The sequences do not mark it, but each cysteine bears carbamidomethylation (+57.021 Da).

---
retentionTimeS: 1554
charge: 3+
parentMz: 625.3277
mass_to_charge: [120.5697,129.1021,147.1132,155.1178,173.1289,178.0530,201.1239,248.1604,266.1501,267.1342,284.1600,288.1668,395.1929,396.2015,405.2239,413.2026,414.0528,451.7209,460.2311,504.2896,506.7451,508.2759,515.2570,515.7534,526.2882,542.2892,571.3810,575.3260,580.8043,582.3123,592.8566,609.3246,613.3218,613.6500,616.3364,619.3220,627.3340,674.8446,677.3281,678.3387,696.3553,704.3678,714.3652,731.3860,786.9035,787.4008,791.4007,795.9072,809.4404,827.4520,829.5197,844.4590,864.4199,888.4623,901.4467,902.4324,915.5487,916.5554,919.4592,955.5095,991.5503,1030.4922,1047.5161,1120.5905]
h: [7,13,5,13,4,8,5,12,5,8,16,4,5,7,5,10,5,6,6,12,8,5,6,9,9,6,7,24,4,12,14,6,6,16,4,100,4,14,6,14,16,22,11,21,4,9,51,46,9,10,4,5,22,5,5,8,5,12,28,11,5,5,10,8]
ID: (+26.02)-EKELTSLQQSEASNRK
Probability: 0.90
PTMs: an acetaldehyde adduct on the N-terminus
Theoretical neutral mass: 1872.9541 Da
Mass error: +3.8 ppm
Species: Caenorhabditis elegans
Measured neutral mass: 1872.961 Da
Fragment matches:
129.1021: y(1)-H2O
147.1132: y(1)
173.1289: internal-SL-CO
201.1239: internal-SL
266.1501: b(2)-H2O
267.1342: b(2)-NH3
284.1600: b(2)
288.1668: y(5) 2+
395.1929: b(3)-H2O
396.2015: y(7) 2+
405.2239: b(7)-H2O 2+
413.2026: b(3)
451.7209: y(8)-NH3 2+
460.2311: y(8) 2+
504.2896: y(4)
508.2759: b(4)-H2O
515.2570: y(9)-H2O 2+
515.7534: y(9)-NH3 2+
526.2882: b(4)
542.2892: b(9) 2+
575.3260: y(5)
580.8043: y(10) 2+
609.3246: b(5)-H2O
619.3220: p-H2O 3+
627.3340: b(5)
674.8446: y(12) 2+
677.3281: b(12)-NH3 2+
696.3553: b(6)-H2O
704.3678: y(6)
714.3652: b(6)
731.3860: y(13) 2+
786.9035: y(14)-H2O 2+
787.4008: y(14)-NH3 2+
791.4007: y(7)
795.9072: y(14) 2+
809.4404: b(7)-H2O
827.4520: b(7)
901.4467: y(8)-H2O
902.4324: y(8)-NH3
919.4592: y(8)
955.5095: b(8)
1030.4922: y(9)-NH3
1047.5161: y(9)

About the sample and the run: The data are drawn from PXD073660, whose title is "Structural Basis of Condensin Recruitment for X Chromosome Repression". Organism: Caenorhabditis elegans. Digestion protease: trypsin. Analysis was carried out on Orbitrap Ascend.